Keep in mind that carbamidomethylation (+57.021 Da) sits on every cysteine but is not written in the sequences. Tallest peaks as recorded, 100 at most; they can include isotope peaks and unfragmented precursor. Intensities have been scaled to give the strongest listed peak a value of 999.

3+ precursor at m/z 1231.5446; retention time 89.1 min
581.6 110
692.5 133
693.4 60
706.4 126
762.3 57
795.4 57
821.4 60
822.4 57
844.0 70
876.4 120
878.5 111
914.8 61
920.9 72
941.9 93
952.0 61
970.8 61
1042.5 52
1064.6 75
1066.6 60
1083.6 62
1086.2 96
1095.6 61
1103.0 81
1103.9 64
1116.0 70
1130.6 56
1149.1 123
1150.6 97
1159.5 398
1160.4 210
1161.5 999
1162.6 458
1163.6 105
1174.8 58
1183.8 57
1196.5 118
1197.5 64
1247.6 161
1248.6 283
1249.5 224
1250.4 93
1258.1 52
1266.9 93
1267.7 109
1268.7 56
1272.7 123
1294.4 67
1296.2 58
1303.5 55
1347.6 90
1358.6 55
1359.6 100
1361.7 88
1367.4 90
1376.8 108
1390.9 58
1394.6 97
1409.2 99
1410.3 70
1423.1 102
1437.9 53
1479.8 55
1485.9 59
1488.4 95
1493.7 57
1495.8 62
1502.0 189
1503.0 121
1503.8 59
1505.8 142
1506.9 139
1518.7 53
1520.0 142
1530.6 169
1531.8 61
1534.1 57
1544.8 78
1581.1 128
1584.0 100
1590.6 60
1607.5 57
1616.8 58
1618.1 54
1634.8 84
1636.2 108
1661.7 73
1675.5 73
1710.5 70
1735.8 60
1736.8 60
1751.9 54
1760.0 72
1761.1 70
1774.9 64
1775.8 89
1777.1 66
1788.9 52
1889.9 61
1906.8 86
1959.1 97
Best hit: no reliable match
Observed mass: 3691.612 Da

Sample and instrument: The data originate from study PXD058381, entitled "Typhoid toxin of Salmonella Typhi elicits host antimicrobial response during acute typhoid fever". Source species: Homo sapiens. Sample details: material: blood plasma, immunodepleted of 14 abundant proteins. The proteins had been digested by trypsin. MS2 spectra: CID, acquired on LTQ Orbitrap Elite. Fragment m/z values are accurate only to about 0.5.